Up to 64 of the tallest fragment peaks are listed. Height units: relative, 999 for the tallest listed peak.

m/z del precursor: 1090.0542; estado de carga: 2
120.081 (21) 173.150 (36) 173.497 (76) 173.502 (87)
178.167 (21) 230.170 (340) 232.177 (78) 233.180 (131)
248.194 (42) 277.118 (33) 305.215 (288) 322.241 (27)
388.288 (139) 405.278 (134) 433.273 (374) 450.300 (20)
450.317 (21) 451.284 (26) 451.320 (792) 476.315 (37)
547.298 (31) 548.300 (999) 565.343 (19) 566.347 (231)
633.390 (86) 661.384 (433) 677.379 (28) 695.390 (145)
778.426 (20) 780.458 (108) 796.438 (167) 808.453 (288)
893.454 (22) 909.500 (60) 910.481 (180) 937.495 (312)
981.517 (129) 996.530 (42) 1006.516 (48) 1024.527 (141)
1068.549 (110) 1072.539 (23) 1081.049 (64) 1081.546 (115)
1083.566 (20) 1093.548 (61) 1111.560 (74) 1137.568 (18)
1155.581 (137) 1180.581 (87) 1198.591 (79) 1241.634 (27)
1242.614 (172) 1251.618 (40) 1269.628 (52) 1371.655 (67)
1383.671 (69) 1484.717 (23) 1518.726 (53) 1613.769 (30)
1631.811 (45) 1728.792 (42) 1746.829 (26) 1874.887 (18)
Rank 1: (tmtpro)-QDLFESSSANTEDK(tmtpro), confident
Precursor error: +0.0 ppm
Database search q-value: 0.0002
Protein: Protein phosphatase 6, regulatory subunit 3 (Ppp6r3, A0ABK0LZ23)
Protein positions: 659-672
Explained peaks: 120.081 = F immonium | 277.118 = FE internal | 305.215 = tag ion | 405.278 = a(1) | 433.273 = b(1) | 451.320 = y(1) | 548.300 = b(2) | 566.347 = y(2) | 633.390 = a(3) | 661.384 = b(3) | 677.379 = y(3)-H2O | 695.390 = y(3) | 778.426 = y(4)-H2O | 780.458 = a(4) | 796.438 = y(4) | 808.453 = b(4) | 893.454 = y(5)-NH3 | 909.500 = a(5) | 910.481 = y(5) | 937.495 = b(5) | 981.517 = y(6) | 996.530 = a(6) | 1006.516 = b(6)-H2O | 1024.527 = b(6) | 1068.549 = y(7) | 1081.049 = parent-H2O++ | 1081.546 = parent-NH3++ | 1083.566 = a(7) | 1093.548 = b(7)-H2O | 1111.560 = b(7) | 1137.568 = y(8)-H2O | 1155.581 = y(8) | 1180.581 = b(8)-H2O | 1198.591 = b(8) | 1241.634 = a(9) | 1242.614 = y(9) | 1251.618 = b(9)-H2O | 1269.628 = b(9) | 1371.655 = y(10) | 1383.671 = b(10) | 1484.717 = b(11) | 1518.726 = y(11) | 1613.769 = b(12) | 1631.811 = y(12) | 1728.792 = b(13) | 1746.829 = y(13)

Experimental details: The sample was prepared from Rattus norvegicus. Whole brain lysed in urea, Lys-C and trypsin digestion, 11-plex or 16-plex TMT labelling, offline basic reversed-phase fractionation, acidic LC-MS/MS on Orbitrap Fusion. The sample: material: whole brain. The peptides come from proteins digested with trypsin. Instrument and fragmentation method: Orbitrap Fusion, HCD.